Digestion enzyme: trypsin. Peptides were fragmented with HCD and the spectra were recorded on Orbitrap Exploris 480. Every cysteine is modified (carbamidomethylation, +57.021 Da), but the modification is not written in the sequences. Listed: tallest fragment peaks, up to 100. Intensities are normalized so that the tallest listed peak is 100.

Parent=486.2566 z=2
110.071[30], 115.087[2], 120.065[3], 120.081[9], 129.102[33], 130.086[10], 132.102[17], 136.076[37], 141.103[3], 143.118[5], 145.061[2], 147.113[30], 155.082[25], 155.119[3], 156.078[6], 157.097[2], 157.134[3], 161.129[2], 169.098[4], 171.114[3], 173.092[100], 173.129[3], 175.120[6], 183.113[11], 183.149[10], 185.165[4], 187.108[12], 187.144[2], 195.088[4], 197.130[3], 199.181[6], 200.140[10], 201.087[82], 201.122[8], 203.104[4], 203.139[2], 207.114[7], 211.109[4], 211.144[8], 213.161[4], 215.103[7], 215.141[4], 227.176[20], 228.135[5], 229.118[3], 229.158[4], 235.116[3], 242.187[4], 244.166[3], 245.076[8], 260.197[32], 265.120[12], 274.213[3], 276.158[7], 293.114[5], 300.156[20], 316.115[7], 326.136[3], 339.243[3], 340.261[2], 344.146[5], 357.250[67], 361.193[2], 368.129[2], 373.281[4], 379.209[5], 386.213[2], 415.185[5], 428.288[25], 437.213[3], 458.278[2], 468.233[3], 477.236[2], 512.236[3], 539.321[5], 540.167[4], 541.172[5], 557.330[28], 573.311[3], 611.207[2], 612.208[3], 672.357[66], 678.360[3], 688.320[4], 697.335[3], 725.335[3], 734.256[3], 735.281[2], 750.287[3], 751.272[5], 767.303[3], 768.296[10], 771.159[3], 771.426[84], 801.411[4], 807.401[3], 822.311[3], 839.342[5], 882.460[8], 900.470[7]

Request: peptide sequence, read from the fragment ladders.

For precursor m/z 486.2566 and charge 2+: neutral mass 970.499 Da.

From the C-terminus, the y series, with water plus one proton (19.018) as its origin:
y1 147.113: +128.095 = K
y2 260.197: +113.084 = L/I
y3 357.250: +97.053 = P
y4 428.288: +71.038 = A
y5 557.330: +129.042 = E
y6 672.357: +115.027 = D
y7 771.426: +99.069 = V
y8 900.470: +129.044 = E
Remainder from the last y ion to MH+: 71.04 = A

Series: b; read from: N-terminus; start: a proton (1.007):
b2 201.087: +200.080 = a gap that may be A + E (this step gives no order)
b3 300.156: +99.069 = V
b4 415.185: +115.029 = D

The peptide assignment is AEVDEAPLK, for which the calculated mass is 970.497 Da. The masses do not tell L from I, so that choice is not read from the ladders.

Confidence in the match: almost certain
Explained peaks: a2+ (173.092) | y7+ (771.426) | b2+ (201.087) | y3+ (357.250) | y6+ (672.357) | y1-H2O+ (129.102) | y2+ (260.197) | y1+ (147.113) | y5+ (557.330) | y4+ (428.288) | b3+ (300.156) | int(VD-CO) (187.108) | y1-NH3+ (130.086) | int(PL-CO) (183.149) | int(EV-CO) (201.122) | int(PL) (211.144) | int(DE) (245.076) | y8-H2O+ (882.460) | int(DEA) (316.115) | int(VD) (215.103) | y8+ (900.470) | int(EVD) (344.146) | b4+ (415.185) | y5-H2O+ (539.321) | int(AP) (169.098) | int(EV-H2O) (211.109) | y2-H2O+ (242.187) | int(AP-CO) (141.103) | int(EVD-H2O) (326.136) | int(EV) (229.118) | y7++ (386.213)